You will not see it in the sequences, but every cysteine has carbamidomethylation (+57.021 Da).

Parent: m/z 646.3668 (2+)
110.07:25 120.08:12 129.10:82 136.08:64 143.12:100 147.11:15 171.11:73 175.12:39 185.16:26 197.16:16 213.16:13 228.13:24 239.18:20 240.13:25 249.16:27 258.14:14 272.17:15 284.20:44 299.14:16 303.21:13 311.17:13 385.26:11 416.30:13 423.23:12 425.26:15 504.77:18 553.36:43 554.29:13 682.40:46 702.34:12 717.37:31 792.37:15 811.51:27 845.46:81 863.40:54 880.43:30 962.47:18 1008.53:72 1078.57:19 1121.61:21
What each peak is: 147.11 [y1 +K]; 303.21 [y2 +R]; 416.30 [y3 +L]; 553.36 [y4 +H]; 682.40 [y5 +E]; 845.46 [y6 +Y]; 423.23 [y6(2+)]; 1008.53 [y7 +Y]; 504.77 [y7(2+)]; 1121.61 [y8 +L]; 171.11 [b2 +GL]; 284.20 [b3 +L]; 129.10 [y1-H2O]; 143.12 [a2]; 110.07 [immonium H]; 136.08 [immonium Y]
Suggested sequence: GLLYYEHLRK
Probability: 90%
Mods: none
Error: +8.2 ppm
Explained intensity: 59%
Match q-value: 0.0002
Observed mass: 1290.719 Da
Order not fixed by the main ion series: G1-L2

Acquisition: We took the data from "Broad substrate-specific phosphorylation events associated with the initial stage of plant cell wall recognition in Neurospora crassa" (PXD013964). Organism(s): Neurospora crassa. Experimental condition: strain: FGSC 2489; genotype: wild type; medium: Vogel's salts, pre-grown on 2% sucrose; treatment: glucomannodextrins; dose: 2 mM; time: 2 minute. The protease used was trypsin. Instrument | Q Exactive.